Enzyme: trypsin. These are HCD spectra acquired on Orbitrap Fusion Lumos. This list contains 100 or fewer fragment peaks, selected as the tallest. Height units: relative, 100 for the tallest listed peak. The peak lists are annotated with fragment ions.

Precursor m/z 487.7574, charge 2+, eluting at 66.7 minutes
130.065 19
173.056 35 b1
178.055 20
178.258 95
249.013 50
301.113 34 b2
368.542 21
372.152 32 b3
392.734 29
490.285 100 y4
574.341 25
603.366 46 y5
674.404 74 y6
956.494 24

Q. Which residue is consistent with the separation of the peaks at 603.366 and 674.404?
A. Spacing 71.038 -> alanine (A), residue mass 71.037.

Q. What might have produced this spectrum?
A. (+43.01)-EQALALMR - 90%